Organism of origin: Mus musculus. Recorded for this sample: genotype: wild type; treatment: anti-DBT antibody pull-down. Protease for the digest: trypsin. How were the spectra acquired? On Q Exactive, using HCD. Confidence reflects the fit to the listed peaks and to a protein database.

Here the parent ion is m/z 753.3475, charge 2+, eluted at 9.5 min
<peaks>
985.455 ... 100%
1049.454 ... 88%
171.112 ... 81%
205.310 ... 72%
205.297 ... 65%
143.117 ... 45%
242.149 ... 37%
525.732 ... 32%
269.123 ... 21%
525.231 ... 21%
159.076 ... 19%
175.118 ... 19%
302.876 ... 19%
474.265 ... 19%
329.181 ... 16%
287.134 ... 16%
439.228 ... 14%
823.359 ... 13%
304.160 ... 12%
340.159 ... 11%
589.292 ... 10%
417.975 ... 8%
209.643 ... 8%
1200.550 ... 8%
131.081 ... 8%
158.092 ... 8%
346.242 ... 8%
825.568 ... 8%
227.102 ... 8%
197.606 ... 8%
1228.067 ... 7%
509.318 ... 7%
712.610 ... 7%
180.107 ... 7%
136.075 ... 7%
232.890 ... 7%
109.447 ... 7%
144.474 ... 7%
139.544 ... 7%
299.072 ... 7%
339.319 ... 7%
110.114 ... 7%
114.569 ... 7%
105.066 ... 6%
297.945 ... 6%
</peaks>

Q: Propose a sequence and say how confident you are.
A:
- AVASQPESM(ox)DAVER (prob. 99%)

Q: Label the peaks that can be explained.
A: y1 (175.118); y2 (304.160); y4 (474.265); y5 (589.292); y7 (823.359); y9 (1049.454); y9++ (525.231); b2 (171.112); b3 (242.149); b4 (329.181); y1-NH3 (158.092); y2-NH3 (287.134); y9-CH4SO (985.455); y11-CH4SO (1200.550); b5-H2O (439.228); a2 (143.117); AS-CO internal (131.081); AS internal (159.076); PE internal (227.102)

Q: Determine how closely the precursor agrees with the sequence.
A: The error is -1.5 ppm relative to the theoretical m/z of 753.3487.

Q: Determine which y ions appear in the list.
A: y1, y2, y4, y5, y7 and y9.